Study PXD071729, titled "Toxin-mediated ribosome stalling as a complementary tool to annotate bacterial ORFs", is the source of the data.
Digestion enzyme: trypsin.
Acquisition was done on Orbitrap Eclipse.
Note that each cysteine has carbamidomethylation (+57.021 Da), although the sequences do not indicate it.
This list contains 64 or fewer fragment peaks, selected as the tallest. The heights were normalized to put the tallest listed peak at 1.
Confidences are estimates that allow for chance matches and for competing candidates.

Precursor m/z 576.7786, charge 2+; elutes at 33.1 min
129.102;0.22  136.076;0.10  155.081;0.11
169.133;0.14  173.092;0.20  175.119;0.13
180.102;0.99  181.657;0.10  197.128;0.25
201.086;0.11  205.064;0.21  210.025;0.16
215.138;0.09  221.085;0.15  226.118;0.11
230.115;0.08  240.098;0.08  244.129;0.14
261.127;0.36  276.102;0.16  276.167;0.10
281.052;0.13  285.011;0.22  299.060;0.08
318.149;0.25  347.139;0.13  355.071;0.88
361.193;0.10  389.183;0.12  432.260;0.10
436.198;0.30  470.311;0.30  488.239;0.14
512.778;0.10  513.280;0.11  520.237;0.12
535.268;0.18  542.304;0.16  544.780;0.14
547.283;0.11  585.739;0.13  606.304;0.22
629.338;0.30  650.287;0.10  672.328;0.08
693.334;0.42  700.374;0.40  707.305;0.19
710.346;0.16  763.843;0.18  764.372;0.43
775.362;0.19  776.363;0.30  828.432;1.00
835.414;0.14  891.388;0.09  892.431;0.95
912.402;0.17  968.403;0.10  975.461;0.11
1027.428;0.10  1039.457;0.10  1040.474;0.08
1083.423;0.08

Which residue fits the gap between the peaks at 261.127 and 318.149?
It works out to 57.022, which fits glycine (G) (residue mass 57.021).

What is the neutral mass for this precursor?
The calculation (m/z − 1.00728) × 2 returns 1151.543 Da.

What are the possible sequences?
  IM(+15.99)GAASAVGM(+15.99)GR, probability 99%

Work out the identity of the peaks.
y1 = 175.119, b2-CH4SO = 197.128, int(AAS) = 230.115, b2 = 261.127, int(M(+15.99)GA) = 276.102, b3 = 318.149, int(M(+15.99)GAA) = 347.139, a4 = 361.193, b4 = 389.183, y4 = 436.198, y11-CH4SO++ = 488.239, y11++ = 520.237, y5 = 535.268, y6-CH4SO = 542.304, precursor-CH4SO++ = 544.780, y6 = 606.304, y7-CH4SO = 629.338, y7 = 693.334, y8-CH4SO = 700.374, y8 = 764.372, y10-CH4SO = 828.432, y9 = 835.414, y10 = 892.431, y11 = 1039.457
Probable co-eluting peptide: QEIENSDSDYDREK, 3+, precursor 576.59. Ions: y3 = 432.260, y4 = 547.283, y5 = 710.346, y7 = 912.402, y8 = 1027.428